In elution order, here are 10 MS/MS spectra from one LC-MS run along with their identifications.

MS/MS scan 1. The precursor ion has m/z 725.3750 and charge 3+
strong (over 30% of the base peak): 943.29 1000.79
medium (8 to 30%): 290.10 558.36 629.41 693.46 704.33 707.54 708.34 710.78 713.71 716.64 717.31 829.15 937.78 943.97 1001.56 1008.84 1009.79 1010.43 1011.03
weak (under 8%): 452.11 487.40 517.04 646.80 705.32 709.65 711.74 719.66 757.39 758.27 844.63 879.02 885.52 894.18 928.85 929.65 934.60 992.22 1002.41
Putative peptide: (tmt)-ASVAAQQQEETQRVEDR
Confidence: secure
Formula: C85[13C]4H149N28[15N]O34; Explained intensity: 51%
Annotated peaks: 1000.79: b16^2, 943.29: b15^2, 937.78: y16^2, 558.36: b4, 629.41: b5, 290.10: y2, 829.15: b13^2, 719.66: precursor-18^3, 757.39: b6, 844.63: y14^2, 709.65: y11^2, 517.04: y8^2, 894.18: y15^2, 487.40: b3

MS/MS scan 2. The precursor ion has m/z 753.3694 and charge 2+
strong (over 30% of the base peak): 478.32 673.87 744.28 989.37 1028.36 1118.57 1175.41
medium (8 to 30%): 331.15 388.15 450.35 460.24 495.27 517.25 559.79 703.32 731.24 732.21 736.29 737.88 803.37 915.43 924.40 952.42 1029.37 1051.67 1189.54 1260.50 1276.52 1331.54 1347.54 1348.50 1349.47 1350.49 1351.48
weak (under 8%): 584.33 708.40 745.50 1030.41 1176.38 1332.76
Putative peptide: (tmt)-TFPC(nem)GEEAAAR
Confidence: secure
Formula: C62[13C]4H101N16[15N]O21S; Explained intensity: 59%
Annotated peaks: 1028.36: y9, 1175.41: y10, 744.28: precursor-18^2, 1118.57: b7, 989.37: b6, 478.32: b2, 1331.54: b10, 388.15: y4, 331.15: b1, 1029.37: y9 13C, 517.25: y5, 803.37: b4, 1260.50: b9, 450.35: a2, 1189.54: b8, 460.24: b2-18, 703.32: y7, 1176.38: y10 13C

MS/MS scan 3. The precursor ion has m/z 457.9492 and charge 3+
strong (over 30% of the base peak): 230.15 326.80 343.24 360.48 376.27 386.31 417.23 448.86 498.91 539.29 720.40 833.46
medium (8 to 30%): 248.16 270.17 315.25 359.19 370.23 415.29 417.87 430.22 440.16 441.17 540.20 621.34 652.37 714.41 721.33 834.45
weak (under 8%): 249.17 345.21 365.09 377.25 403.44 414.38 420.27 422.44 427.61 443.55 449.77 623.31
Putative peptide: (tmt)-IDYVLYK(tmt)
Confidence: secure
Formula: C61[13C]8H108N10[15N]2O16; Explained intensity: 74%
Annotated peaks: 539.29: y2, 720.40: b4, 343.24: b1, 498.91: b6^2, 417.23: b5^2, 376.27: y1, 326.80: y3^2, 833.46: b5, 360.48: b4^2, 270.17: y2^2, 315.25: a1, 430.22: a2, 621.34: b3, 652.37: y3, 440.16: b2-18, 540.20: y2 13C, 721.33: b4 13C, 359.19: y1-17, 834.45: b5 13C, 377.25: y1 13C

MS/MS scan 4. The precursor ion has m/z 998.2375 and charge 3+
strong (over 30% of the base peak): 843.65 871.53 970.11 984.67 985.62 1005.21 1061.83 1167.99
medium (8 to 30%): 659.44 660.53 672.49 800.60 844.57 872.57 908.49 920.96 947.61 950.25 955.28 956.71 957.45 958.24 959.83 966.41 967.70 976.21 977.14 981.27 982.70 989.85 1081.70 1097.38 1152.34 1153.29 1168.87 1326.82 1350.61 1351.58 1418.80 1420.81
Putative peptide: (tmt)-LSLEQALPPEPK(tmt)EENAEPVSK(tmt)
Confidence: probable
Formula: C125[13C]12H225N28[15N]3O42; Explained intensity: 63%
Annotated peaks: 843.65: y11^2, 984.67: b7, 871.53: b6, 1005.21: y14^2, 985.62: b7 13C, 1061.83: y15^2, 1167.99: b17^2, 956.71: y13^2, 659.44: y4, 967.70: b7-17, 1081.70: b8, 872.57: b6 13C, 800.60: b5, 1097.38: y16^2, 660.53: y4 13C, 672.49: b4, 947.61: y13-18^2, 1152.34: y17-18^2, 908.49: y12^2

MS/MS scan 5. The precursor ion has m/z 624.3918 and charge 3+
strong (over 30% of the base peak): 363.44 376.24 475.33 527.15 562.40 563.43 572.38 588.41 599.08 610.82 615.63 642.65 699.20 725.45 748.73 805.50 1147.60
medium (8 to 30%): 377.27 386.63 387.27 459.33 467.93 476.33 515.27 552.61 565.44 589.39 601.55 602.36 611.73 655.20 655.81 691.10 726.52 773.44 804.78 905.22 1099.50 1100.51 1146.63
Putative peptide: (tmt)-GITGFQTLVHLVK(tmt)
Confidence: probable
Formula: C82[13C]8H149N19[15N]2O21; Explained intensity: 45%
Annotated peaks: 748.73: b12^2, 475.33: y2, 642.65: b10^2, 376.24: y1, 699.20: b11^2, 725.45: y4, 588.41: y3, 363.44: y4^2, 467.93: b7^2, 1146.63: b9, 726.52: y4 13C, 515.27: b8-18^2, 589.39: y3 13C, 476.33: y2 13C

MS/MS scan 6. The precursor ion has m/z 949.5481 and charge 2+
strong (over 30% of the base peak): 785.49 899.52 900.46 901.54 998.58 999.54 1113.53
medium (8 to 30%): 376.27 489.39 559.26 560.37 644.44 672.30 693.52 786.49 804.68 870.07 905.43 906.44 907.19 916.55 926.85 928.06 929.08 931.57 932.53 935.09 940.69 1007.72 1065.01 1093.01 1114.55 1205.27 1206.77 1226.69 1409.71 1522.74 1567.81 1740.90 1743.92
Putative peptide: (tmt)-TC(nem)ILDVNPQALK(tmt)
Confidence: secure
Formula: C79[13C]8H146N18[15N]2O24S; Explained intensity: 61%
Annotated peaks: 900.46: b5, 1113.53: y8 or b7, 785.49: y5, 998.58: y7, 899.52: y6, 901.54: b5 13C, 376.27: y1, 940.69: precursor-18^2, 1226.69: y9, 1522.74: b11, 489.39: y2, 1409.71: b10, 672.30: b3, 560.37: y3, 559.26: b2, 644.44: a3, 786.49: y5 13C, 1567.81: y11

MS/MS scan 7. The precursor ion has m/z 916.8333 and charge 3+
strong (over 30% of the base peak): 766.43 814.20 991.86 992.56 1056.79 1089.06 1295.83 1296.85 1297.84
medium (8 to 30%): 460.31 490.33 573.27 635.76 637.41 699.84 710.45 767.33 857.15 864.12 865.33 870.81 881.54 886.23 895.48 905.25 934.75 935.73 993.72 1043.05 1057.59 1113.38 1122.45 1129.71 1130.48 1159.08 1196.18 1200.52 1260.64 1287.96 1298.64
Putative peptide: (tmt)-ETIPK(tmt)LEEC(nem)IQDEFGGK(tmt)
Confidence: secure
Formula: C114[13C]12H201N24[15N]3O38S; Explained intensity: 46%
Annotated peaks: 1089.06: y14^2, 991.86: b12^2, 1056.79: b13^2, 766.43: y5, 814.20: b9^2, 767.33: y5 13C, 699.84: b8^2, 1122.45: y8, 635.76: b7^2, 870.81: b10^2, 881.54: y6, 637.41: y4, 1130.48: b14^2, 934.75: b11^2, 490.33: y3, 1159.08: b15^2, 573.27: b3, 460.31: b2

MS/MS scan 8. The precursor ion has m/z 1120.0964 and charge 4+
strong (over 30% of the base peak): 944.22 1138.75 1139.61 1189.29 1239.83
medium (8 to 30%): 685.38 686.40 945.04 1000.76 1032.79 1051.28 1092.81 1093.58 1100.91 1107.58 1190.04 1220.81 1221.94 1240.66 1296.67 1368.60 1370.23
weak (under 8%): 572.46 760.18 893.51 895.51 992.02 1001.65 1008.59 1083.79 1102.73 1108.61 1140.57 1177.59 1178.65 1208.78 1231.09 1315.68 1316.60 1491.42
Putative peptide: (tmt)-ENVIPLLVTSNSDQFLTTPDGDEK(tmt)DITQENSELK(tmt)
Confidence: probable
Formula: C186[13C]12H321N44[15N]3O69; Explained intensity: 64%
Annotated peaks: 1138.75: y16^2, 1239.83: y18^2, 1189.29: y17^2, 944.22: b15^2, 1092.81: b18-18^2, 685.38: b4, 1296.67: y19^2 or y31-18^3, 1107.58: b8, 686.40: b4 13C, 1051.28: b17^2, 1000.76: b16^2, 1032.79: y14^2, 1008.59: b7, 895.51: b6, 1108.61: b8 13C, 1491.42: y22^2, 1177.59: y8, 572.46: b3, 1208.78: b9

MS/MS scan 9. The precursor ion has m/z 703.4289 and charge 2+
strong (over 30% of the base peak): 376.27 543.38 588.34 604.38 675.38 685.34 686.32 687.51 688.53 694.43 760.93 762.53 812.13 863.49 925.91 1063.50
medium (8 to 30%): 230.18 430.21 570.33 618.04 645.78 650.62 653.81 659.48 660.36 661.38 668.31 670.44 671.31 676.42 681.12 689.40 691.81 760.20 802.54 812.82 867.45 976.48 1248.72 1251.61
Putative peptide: (tmt)-LSLPMFTVLR
Confidence: probable
Formula: C63[13C]4H113N14[15N]O15S; Explained intensity: 18%
Annotated peaks: 863.49: y7, 1063.50: y9, 694.43: precursor-18^2, 543.38: b3, 430.21: b2, 976.48: y8

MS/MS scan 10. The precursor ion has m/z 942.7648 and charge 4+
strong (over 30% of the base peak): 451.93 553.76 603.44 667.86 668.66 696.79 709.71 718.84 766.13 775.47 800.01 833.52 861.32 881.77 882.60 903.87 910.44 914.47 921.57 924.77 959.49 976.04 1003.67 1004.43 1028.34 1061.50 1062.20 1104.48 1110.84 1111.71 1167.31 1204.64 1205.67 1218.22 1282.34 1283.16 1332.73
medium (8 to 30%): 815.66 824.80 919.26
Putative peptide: (tmt)-VK(tmt)EYQVETIVDTLC(nem)TNMLSDK(tmt)EQLR
Confidence: probable
Formula: C156[13C]12H278N37[15N]3O52S2; Explained intensity: 35%
Annotated peaks: 1110.84: y16^2, 1205.67: b6, 1003.67: y14^2, 1061.50: y15^2, 667.86: b7^2, 603.44: b6^2, 1282.34: y19^2, 1167.31: y17^2, 1332.73: b18^2, 1028.34: y23^3, 1104.48: y7, 815.66: b3, 824.80: b10^2

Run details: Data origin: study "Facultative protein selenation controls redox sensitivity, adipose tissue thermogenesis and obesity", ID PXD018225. Taxonomy: Mus musculus. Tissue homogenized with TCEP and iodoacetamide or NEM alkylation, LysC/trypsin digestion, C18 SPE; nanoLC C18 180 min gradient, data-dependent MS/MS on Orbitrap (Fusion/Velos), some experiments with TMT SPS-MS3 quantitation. The protease used was trypsin. The mass spectrometer used was LTQ Orbitrap Velos, with CID as the fragmentation method. Fragment m/z values are accurate only to about 0.5.